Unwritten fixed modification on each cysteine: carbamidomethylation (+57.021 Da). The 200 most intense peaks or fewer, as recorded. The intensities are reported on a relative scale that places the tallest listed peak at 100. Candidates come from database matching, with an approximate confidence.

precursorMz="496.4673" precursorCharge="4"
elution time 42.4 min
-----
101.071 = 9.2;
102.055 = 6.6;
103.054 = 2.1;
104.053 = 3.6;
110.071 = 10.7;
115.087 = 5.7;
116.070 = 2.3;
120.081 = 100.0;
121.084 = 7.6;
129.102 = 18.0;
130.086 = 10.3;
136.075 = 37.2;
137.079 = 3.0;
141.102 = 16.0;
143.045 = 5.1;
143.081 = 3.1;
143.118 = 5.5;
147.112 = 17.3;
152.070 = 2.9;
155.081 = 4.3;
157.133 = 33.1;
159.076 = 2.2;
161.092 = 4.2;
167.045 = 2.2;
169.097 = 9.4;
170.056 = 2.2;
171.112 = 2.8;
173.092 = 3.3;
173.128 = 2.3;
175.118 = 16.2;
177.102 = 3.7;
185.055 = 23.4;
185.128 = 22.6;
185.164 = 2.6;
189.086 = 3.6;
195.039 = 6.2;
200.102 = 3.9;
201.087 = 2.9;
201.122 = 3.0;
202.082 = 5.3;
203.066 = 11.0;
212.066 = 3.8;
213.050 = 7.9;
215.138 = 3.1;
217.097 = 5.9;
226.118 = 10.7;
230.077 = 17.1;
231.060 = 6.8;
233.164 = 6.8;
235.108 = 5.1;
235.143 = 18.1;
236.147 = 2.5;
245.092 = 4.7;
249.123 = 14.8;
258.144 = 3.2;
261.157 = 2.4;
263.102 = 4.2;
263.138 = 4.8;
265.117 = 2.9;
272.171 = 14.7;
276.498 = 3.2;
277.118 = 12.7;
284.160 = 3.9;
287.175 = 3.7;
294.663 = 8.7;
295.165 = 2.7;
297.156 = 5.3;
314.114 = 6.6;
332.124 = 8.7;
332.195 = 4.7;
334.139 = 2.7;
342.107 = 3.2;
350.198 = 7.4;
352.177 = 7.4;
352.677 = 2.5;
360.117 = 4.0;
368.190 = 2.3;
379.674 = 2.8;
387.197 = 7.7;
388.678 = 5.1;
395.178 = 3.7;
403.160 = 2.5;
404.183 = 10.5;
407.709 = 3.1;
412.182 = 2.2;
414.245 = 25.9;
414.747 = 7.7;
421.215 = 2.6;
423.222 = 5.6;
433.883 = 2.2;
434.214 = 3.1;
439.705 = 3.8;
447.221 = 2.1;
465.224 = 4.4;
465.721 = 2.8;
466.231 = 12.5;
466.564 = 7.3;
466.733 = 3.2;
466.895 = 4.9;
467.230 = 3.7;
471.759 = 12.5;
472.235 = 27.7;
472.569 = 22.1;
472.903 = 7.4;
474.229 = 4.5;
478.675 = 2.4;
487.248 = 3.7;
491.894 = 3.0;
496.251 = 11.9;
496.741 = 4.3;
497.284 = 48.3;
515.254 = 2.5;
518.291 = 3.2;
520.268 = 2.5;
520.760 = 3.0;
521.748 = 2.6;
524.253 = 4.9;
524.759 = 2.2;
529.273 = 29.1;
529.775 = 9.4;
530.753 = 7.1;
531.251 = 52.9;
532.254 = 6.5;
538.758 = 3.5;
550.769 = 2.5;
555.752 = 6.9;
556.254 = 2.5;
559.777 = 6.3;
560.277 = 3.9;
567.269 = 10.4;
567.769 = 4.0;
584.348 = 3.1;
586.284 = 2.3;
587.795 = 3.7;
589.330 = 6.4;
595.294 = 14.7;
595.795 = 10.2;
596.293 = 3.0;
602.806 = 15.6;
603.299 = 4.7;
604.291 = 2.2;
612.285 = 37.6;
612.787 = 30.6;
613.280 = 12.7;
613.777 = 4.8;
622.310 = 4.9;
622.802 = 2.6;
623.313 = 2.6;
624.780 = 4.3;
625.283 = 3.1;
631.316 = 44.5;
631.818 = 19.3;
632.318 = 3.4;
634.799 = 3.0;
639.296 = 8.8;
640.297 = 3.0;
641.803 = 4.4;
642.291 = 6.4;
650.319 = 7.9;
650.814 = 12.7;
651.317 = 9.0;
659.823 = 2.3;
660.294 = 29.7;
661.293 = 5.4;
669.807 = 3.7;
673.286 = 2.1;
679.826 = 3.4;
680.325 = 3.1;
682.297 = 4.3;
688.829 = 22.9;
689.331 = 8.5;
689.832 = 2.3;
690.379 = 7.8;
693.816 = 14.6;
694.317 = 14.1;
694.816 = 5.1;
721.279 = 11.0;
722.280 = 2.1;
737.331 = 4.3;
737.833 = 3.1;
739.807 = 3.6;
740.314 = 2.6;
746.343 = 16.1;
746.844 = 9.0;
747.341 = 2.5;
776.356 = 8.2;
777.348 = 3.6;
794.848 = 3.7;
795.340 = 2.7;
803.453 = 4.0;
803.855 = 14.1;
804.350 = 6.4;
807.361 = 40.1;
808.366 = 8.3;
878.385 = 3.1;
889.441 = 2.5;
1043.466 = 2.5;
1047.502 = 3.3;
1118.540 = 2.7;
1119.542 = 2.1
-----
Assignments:
- y1, 147.112
- y5, 584.348
- y7++, 414.245
- y7+++, 276.498
- y8++, 471.759
- y9++, 529.273
- y10++, 602.806
- y11++, 631.316
- y11+++, 421.215
- y12++, 688.829
- y13++, 746.343
- y14++, 803.855
- b2, 230.077
- y1-H2O, 129.102
- y1-NH3, 130.086
- y9-H2O++, 520.268
- y9-NH3++, 520.760
- y11-H2O++, 622.310
- y11-NH3++, 622.802
- y12-H2O++, 679.826
- y13-H2O++, 737.331
- y14-H2O++, 794.848
- y14-NH3++, 795.340
- b2-H2O, 212.066
- b2-NH3, 213.050
- b3-NH3, 360.117
- a2, 202.082
- Imm-F, 120.081
- Imm-F 13C, 121.084
- y7++ 13C, 414.747
- y9++ 13C, 529.775
- y11++ 13C, 631.818
- y11++ 13C2, 632.318
- y12-H2O++ 13C, 680.325
- y12++ 13C, 689.331
- y12++ 13C2, 689.832
- y13-H2O++ 13C, 737.833
- y13++ 13C, 746.844
- y13++ 13C2, 747.341
- y14++ 13C, 804.350
Peptide call: DNFDDDGFDDSRPRPSK - 0.99
Molecular formula: C82H119N25O33
Precursor error: -0.1 ppm
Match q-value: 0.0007
Stretches of unproven order: D1-N2, S11-R12, P13-S16
Probable second peptide in the scan: APQAAGTIHTDFEK (3+), giving b2 169.097, b3 297.156, b4 368.190, y3 423.222, b6 496.251, y5 639.296, y6 776.356, y7 889.441, y9 1047.502, y10 1118.540

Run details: Derived from Marchantia polymorpha. Recorded for this sample: run type: fraction series; material: thallus with rhizoids; pooled conditions: Tak-1, Tak-2, Mpfer-1, Mpmri-1; extract: strong cation exchange fractionation; fraction: SCX fraction 7. Cleavage enzyme: trypsin. Spectra from Q Exactive Plus, fragmentation method HCD.